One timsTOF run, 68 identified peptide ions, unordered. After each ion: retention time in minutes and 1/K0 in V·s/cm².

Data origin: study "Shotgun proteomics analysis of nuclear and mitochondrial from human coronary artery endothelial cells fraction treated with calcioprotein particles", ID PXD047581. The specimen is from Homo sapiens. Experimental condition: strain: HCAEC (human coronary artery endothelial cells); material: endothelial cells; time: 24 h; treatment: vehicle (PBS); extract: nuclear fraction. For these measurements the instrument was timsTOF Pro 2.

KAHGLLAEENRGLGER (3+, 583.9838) RT 9.9 min; 1/K0 = 0.882
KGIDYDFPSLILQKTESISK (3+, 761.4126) RT 43.1 min; 1/K0 = 0.907
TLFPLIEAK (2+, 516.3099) RT 39.3 min; 1/K0 = 0.867
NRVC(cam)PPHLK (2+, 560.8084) RT 8.0 min; 1/K0 = 0.892
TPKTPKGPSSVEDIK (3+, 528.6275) RT 10.9 min; 1/K0 = 0.845
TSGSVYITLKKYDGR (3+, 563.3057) RT 17.4 min; 1/K0 = 0.817
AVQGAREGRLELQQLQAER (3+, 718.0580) RT 18.0 min; 1/K0 = 0.927
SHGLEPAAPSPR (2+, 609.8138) RT 10.1 min; 1/K0 = 0.959
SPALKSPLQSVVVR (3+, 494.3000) RT 26.2 min; 1/K0 = 0.829
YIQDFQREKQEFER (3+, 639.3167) RT 17.3 min; 1/K0 = 0.866
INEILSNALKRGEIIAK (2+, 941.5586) RT 31.8 min; 1/K0 = 1.183
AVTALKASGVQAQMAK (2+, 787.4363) RT 15.5 min; 1/K0 = 1.071
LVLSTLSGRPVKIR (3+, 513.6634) RT 23.1 min; 1/K0 = 0.837
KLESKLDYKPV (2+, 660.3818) RT 13.3 min; 1/K0 = 0.953
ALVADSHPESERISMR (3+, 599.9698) RT 14.9 min; 1/K0 = 0.873
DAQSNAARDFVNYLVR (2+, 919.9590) RT 39.2 min; 1/K0 = 1.153
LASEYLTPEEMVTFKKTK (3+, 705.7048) RT 29.8 min; 1/K0 = 0.895
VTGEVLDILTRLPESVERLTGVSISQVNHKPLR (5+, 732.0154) RT 50.9 min; 1/K0 = 0.978
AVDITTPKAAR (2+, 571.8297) RT 11.3 min; 1/K0 = 0.894
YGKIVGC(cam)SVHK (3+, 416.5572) RT 7.9 min; 1/K0 = 0.758
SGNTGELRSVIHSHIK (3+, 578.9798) RT 13.0 min; 1/K0 = 0.855
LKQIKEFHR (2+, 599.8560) RT 7.7 min; 1/K0 = 0.952
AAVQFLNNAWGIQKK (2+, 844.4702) RT 31.8 min; 1/K0 = 1.119
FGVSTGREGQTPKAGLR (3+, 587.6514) RT 12.5 min; 1/K0 = 0.879
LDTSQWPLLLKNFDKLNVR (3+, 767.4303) RT 47.0 min; 1/K0 = 0.950
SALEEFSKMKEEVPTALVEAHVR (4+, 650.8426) RT 38.7 min; 1/K0 = 0.927
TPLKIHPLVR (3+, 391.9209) RT 15.2 min; 1/K0 = 0.766
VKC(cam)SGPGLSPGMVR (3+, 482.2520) RT 14.5 min; 1/K0 = 0.798
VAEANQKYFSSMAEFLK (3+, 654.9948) RT 38.1 min; 1/K0 = 0.908
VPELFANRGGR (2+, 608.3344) RT 16.2 min; 1/K0 = 0.926
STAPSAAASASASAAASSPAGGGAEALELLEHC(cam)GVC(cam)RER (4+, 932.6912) RT 37.1 min; 1/K0 = 1.114
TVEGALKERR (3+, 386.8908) RT 7.4 min; 1/K0 = 0.715
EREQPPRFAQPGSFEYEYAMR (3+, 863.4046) RT 28.8 min; 1/K0 = 0.957
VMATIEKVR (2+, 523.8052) RT 11.4 min; 1/K0 = 0.892
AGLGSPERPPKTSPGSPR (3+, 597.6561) RT 9.6 min; 1/K0 = 0.925
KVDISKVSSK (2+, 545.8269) RT 7.6 min; 1/K0 = 0.894
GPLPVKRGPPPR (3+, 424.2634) RT 8.4 min; 1/K0 = 0.771
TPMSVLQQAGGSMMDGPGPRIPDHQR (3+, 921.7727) RT 34.4 min; 1/K0 = 1.041
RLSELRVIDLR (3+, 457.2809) RT 23.8 min; 1/K0 = 0.766
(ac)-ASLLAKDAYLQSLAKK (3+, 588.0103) RT 38.1 min; 1/K0 = 0.871
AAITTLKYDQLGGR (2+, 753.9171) RT 21.9 min; 1/K0 = 1.065
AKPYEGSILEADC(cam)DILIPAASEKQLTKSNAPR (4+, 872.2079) RT 35.7 min; 1/K0 = 1.058
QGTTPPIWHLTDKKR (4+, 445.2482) RT 15.6 min; 1/K0 = 0.757
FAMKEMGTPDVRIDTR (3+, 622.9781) RT 25.2 min; 1/K0 = 0.892
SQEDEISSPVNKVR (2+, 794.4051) RT 13.7 min; 1/K0 = 1.060
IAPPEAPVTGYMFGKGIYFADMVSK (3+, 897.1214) RT 48.2 min; 1/K0 = 0.991
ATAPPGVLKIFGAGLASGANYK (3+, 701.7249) RT 42.4 min; 1/K0 = 0.997
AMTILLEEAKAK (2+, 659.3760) RT 23.9 min; 1/K0 = 1.006
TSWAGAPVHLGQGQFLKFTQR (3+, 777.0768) RT 36.2 min; 1/K0 = 1.044
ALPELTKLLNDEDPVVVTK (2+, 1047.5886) RT 44.7 min; 1/K0 = 1.262
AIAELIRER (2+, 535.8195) RT 17.0 min; 1/K0 = 0.883
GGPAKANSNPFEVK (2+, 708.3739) RT 12.5 min; 1/K0 = 1.012
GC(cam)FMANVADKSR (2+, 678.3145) RT 13.3 min; 1/K0 = 0.980
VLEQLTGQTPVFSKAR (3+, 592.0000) RT 28.2 min; 1/K0 = 0.844
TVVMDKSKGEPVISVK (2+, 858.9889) RT 16.3 min; 1/K0 = 1.096
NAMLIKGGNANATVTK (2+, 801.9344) RT 12.9 min; 1/K0 = 1.074
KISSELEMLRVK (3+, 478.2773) RT 21.8 min; 1/K0 = 0.776
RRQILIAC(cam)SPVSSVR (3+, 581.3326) RT 17.7 min; 1/K0 = 0.846
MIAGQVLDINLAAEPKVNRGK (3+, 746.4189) RT 33.1 min; 1/K0 = 0.968
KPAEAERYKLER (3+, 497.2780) RT 7.6 min; 1/K0 = 0.821
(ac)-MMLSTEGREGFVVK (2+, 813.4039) RT 38.2 min; 1/K0 = 1.093
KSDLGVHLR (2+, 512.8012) RT 9.6 min; 1/K0 = 0.865
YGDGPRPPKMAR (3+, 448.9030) RT 8.9 min; 1/K0 = 0.780
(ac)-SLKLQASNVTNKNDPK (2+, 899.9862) RT 15.4 min; 1/K0 = 1.108
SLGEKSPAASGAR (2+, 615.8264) RT 7.5 min; 1/K0 = 0.909
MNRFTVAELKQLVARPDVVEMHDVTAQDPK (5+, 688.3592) RT 38.6 min; 1/K0 = 0.961
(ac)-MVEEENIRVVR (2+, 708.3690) RT 28.0 min; 1/K0 = 1.008
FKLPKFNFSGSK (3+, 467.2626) RT 28.0 min; 1/K0 = 0.782